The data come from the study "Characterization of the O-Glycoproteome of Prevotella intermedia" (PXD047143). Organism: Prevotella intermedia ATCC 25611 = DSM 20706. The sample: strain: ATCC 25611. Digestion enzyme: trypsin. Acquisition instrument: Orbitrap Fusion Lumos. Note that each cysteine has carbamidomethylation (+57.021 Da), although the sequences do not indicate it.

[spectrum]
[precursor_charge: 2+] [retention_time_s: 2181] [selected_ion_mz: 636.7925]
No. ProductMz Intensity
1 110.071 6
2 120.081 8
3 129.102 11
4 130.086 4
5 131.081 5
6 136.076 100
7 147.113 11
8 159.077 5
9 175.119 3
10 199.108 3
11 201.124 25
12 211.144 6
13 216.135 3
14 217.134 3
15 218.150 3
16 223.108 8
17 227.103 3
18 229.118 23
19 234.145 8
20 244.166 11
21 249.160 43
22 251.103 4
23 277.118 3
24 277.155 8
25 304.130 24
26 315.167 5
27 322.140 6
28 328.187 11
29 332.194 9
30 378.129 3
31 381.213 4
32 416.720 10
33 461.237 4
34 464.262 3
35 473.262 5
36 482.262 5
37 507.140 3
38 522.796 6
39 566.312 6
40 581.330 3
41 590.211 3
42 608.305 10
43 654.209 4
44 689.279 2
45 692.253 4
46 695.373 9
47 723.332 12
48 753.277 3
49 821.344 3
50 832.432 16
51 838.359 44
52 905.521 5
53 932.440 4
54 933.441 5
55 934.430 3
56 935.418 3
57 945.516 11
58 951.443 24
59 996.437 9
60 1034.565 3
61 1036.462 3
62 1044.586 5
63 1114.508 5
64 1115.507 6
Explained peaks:
120.081	immonium F
129.102	y(1)-H2O
130.086	y(1)-NH3
131.081	a(2)
136.076	immonium Y
147.113	y(1)
159.077	b(2)
201.124	y(2)-NH3
218.150	y(2)
223.108	internal-SY-CO
249.160	internal-YL-CO
251.103	internal-SY
277.118	internal-FE
277.155	internal-YL
304.130	b(3)-H2O
315.167	y(3)-NH3
322.140	b(3)
332.194	y(3)
378.129	internal-DDF
461.237	y(4)
608.305	y(5)
723.332	y(6)
838.359	y(7)
933.441	y(8)-H2O
951.443	y(8)
1114.508	y(9)
1115.507	y(9) isotope
Interpretation: ASYLDDFENAK [99%]
Modified residues: none
Calculated mass: 1271.5670 Da
Bonds covered: 9 of 10
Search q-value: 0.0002
Neutral mass: 1271.570 Da
Likely co-fragmented peptide: DIVLHNVTFSK/2 at m/z 636.85, with b(2) 229.118, y(2) 234.145, b(3) 328.187, y(3) 381.213, y(4) 482.262, y(5) 581.330, y(6) 695.373, y(7) 832.432, y(8) 945.516, y(9) 1044.586